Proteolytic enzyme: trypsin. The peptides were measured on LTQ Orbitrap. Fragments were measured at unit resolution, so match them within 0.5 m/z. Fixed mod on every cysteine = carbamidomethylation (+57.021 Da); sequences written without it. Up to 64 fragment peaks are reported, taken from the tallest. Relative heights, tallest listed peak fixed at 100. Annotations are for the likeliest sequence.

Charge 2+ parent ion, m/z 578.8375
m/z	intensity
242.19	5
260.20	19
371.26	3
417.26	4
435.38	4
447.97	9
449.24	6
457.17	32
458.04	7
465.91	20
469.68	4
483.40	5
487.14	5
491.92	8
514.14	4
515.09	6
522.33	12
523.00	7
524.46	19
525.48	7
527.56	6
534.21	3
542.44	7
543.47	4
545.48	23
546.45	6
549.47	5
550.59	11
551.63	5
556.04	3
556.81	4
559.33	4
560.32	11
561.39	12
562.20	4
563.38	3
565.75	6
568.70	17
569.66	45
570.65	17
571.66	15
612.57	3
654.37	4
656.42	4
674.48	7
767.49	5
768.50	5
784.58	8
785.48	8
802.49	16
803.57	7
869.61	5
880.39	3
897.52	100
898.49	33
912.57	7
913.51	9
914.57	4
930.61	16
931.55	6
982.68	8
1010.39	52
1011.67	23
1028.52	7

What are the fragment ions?
242.19	y(2)-H2O
260.20	y(2)
371.26	y(3)-H2O
465.91	y(7)^2+
483.40	b(4)
522.33	y(8)^2+
545.48	y(4)
546.45	y(4) isotope
569.66	precursor-H2O^2+
612.57	b(5)
656.42	y(5)-H2O
674.48	y(5)
784.58	y(6)-H2O
802.49	y(6)
803.57	y(6) isotope
897.52	b(7)
898.49	b(7) isotope
912.57	y(7)-H2O
913.51	y(7)-NH3
914.57	y(7)-NH3 isotope
930.61	y(7)
931.55	y(7) isotope
1010.39	b(8)

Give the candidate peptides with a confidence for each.
1. LLQQEREIK, 0.99

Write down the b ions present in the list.
b4, b5, b7 and b8.